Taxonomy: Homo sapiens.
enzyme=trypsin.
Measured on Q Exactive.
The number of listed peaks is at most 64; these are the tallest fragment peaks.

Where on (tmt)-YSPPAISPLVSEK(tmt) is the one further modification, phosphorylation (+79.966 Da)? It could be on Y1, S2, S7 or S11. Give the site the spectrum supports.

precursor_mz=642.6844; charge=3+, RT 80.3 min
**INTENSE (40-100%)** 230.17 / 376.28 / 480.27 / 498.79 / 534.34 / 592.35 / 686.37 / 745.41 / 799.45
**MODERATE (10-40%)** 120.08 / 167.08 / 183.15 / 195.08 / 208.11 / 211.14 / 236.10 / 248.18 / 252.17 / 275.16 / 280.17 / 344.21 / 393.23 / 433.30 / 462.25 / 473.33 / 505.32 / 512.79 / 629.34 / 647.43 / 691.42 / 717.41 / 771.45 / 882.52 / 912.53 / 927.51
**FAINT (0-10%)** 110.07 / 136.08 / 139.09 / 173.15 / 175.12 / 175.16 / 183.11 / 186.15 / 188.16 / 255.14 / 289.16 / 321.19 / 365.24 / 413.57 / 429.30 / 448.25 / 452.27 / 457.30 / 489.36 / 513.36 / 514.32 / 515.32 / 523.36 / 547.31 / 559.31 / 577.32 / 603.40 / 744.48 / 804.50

The modified site is S7, giving (tmt)-YSPPAIS(ph)PLVSEK(tmt). S7, not S11, is consistent with y3 at 592.35, y4 at 691.42 and y5 at 804.50. Placement on S7 fits b2 at 480.27, b3 at 577.32 and b5 at 745.41; placement on S2 does not. The assignment to S7 agrees with b1 at 393.23, b2 at 480.27 and b5 at 745.41, while the assignment to Y1 does not.

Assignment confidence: confident
Annotated peaks:
- 376.28: y1
- 505.32: y2
- 592.35: y3
- 691.42: y4
- 804.50: y5
- 393.23: b1
- 480.27: b2
- 577.32: b3
- 745.41: b5
- 462.25: b2-H2O
- 559.31: b3-H2O
- 927.51: b7-H3PO4
- 365.24: a1
- 452.27: a2
- 717.41: a5
- 136.08: imm Y
- 230.17: tag ion